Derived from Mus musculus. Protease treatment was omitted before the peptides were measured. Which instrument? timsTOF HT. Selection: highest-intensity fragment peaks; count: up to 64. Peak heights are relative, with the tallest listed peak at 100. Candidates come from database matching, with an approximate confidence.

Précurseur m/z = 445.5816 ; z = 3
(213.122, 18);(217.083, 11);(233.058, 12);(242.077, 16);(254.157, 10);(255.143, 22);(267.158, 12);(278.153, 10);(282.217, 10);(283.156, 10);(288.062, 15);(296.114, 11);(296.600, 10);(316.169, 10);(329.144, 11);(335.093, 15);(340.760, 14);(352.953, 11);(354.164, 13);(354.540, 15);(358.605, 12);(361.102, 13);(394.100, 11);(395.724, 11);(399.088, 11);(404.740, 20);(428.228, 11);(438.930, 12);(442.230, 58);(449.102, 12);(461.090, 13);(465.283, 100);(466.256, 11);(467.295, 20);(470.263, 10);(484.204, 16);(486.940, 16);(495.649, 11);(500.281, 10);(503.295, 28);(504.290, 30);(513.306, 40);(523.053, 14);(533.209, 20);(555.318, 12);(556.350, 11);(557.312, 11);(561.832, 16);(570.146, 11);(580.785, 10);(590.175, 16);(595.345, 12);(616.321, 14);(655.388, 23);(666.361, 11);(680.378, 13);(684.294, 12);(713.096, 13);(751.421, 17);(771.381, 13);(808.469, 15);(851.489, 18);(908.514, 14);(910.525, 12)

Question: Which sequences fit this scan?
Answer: {"SEIPTKDVPIVH": "99%"}

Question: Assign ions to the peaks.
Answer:
| m/z | ion |
|---|---|
| 255.143 | y2 +VH |
| 465.283 | y4 +PI |
| 908.514 | y8 |
| 503.295 | y9^2 +P |
| 217.083 | b2 +SE |
| 771.381 | b7 |
| 395.724 | y7-NH3^2 |

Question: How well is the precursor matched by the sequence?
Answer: Theoretical m/z 445.5820; mass error -0.9 ppm.

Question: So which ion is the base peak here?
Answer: For m/z 465.283, the assignment is y4: the last 4 residues (PIVH), charge 1+.

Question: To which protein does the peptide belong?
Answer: Protein 4.1 (Epb41, P48193), residues 742 to 753.